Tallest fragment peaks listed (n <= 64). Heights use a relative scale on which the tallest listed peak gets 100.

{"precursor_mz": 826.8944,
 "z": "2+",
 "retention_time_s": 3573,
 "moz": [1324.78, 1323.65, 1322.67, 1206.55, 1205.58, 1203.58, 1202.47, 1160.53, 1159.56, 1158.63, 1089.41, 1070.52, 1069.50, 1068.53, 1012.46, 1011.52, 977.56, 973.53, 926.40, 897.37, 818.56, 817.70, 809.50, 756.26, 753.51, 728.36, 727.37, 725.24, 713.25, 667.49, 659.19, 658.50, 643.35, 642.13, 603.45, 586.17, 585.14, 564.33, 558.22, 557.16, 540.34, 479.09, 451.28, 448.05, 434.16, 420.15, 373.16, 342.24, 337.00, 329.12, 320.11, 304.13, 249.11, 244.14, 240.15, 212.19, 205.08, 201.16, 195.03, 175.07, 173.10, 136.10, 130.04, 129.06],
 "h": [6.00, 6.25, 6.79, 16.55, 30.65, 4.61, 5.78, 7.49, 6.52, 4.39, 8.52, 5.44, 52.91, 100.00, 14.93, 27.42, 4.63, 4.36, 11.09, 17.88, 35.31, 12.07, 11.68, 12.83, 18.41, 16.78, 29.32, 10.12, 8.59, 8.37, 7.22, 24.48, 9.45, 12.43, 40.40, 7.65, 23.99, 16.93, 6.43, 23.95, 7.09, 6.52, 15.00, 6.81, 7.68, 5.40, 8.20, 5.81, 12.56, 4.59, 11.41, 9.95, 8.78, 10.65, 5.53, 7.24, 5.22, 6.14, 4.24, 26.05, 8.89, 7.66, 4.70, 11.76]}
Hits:
#1 FGDQHGNAVYLFER 0.99
PTMs: none; Elemental formula: C75H105N21O22; Observed mass: 1651.774 Da; Cleavage: one end was not made by the enzyme
Labelled peaks: 1068.53 y9, 1069.50 y9 13C, 603.45 y10++, 1205.58 y10, 727.37 y5, 1011.52 y8, 175.07 y1, 658.50 y11-H2O++, 585.14 b5, 557.16 a5, 753.51 y13++, 897.37 y7, 564.33 y4, 728.36 y5 13C, 1206.55 y10 13C, 451.28 y3, 1012.46 y8 13C, 756.26 b7, 642.13 b6, 817.70 p-H2O++, 320.11 b3, 926.40 b9, 304.13 y2, 1089.41 b10, 667.49 y11++, 434.16 y3-NH3, 136.10 Y immonium, 586.17 b5 13C, 448.05 b4, 1202.47 b11, 420.15 a4, 205.08 b2, 1203.58 b11 13C

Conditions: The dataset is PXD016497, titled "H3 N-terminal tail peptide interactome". This sample is of Xenopus laevis origin. Sample details: material: egg extract; extract: biotinylated H3.3 N-terminal tail peptide pull-down, streptavidin beads. Proteolytic enzyme: trypsin. Instrument: Orbitrap Fusion (fragmentation by HCD). MS2 resolution: low (0.5 m/z tolerance).